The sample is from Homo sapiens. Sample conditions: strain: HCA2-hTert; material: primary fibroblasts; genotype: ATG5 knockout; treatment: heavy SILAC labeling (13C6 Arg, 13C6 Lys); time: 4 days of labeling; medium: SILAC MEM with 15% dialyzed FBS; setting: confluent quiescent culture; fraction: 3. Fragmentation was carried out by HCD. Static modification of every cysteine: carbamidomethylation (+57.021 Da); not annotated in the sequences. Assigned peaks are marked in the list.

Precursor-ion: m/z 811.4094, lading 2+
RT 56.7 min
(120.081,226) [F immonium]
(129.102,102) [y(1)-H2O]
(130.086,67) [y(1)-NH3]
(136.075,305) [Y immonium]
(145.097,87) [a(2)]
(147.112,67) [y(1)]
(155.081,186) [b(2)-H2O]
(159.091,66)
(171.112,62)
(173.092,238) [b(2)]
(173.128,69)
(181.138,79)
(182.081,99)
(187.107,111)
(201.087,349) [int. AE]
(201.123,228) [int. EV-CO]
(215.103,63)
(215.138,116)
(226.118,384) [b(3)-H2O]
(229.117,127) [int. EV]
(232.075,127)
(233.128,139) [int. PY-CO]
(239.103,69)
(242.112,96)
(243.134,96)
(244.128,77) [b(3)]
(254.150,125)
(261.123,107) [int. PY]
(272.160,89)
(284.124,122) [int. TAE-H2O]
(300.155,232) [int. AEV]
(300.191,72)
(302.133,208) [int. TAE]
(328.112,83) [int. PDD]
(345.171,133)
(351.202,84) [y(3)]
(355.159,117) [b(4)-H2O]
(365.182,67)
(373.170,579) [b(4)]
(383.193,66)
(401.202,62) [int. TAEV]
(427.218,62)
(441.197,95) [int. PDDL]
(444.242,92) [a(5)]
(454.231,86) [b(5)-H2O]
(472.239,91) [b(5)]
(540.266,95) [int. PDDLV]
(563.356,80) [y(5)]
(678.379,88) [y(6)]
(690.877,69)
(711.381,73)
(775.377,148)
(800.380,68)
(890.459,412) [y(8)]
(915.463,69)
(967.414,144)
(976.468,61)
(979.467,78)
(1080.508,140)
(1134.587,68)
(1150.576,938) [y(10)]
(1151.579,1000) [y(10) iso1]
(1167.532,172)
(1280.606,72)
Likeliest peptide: ATAEVPYPDDLVGFK
Est. probability: 99%
Elemental formula: C75H112N16O24
Calculated monoisotopic mass: 1620.8035 Da
Share of listed intensity explained: 72%
Cleavages seen: 9 of 14
Taxon: Homo sapiens
Precursor neutral mass: 1620.804 Da
Order not fixed by the main ion series: A1-T2, P6-Y7, P8-D9, L11-V12, G13-F14